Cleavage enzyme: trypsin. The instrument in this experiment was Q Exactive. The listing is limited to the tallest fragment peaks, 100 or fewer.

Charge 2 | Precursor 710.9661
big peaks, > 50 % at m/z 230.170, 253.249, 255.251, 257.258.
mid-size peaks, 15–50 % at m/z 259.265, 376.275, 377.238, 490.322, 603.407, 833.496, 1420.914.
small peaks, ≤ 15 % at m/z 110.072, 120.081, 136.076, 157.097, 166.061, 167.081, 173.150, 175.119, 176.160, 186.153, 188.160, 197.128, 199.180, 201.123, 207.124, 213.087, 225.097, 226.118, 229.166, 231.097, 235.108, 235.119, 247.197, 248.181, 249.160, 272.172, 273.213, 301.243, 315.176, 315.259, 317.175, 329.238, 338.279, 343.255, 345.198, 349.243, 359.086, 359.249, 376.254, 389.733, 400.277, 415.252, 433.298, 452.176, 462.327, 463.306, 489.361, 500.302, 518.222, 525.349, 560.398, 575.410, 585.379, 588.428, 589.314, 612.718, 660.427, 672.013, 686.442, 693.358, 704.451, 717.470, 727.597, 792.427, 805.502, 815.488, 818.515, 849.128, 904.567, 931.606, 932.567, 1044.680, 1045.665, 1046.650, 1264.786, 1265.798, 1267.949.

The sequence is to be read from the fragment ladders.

The precursor appears at m/z 710.9661 with charge 2+; its neutral mass is 1419.918 Da.

Reading the y ions from the C-terminus, with water plus a proton (19.018) as the start:
y1 376.275: +357.257 = K(+229.16)
y2 489.361: +113.086 = L/I
y3 588.428: +99.067 = V
y4 717.470: +129.042 = E
y5 818.515: +101.045 = T
y6 931.606: +113.091 = L/I
y7 1044.680: +113.074 = L/I
End of the y ladder to MH+: 376.24 = F with the terminal +229.16

b series, N-terminal end first, starting from the mass of a proton (1.007):
b1 377.238: +376.231 = F with the terminal +229.16
b2 490.322: +113.084 = L/I
b3 603.407: +113.085 = L/I
b4 704.451: +101.044 = T
b5 833.496: +129.045 = E
b6 932.567: +99.071 = V
What remains between the final b ion and the whole peptide (MH+, less water)? 470.35 = possibly K(+229.16) + L/I

Match: [TMT6plex]-FLLTEVLK[TMT6plex], calculated mass 1419.911 Da. Note that the steps do not separate L from I.

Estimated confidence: high
Matched peaks: 120.081: Imm-F; 230.170: tag ion; 349.243: a1; 359.249: y1-NH3; 376.275: y1; 377.238: b1; 462.327: a2; 489.361: y2; 490.322: b2; 575.410: a3; 588.428: y3; 603.407: b3; 686.442: b4-H2O; 704.451: b4; 717.470: y4; 805.502: a5; 815.488: b5-H2O; 818.515: y5; 833.496: b5; 904.567: a6; 931.606: y6; 932.567: b6; 1044.680: y7; 1420.914: precursor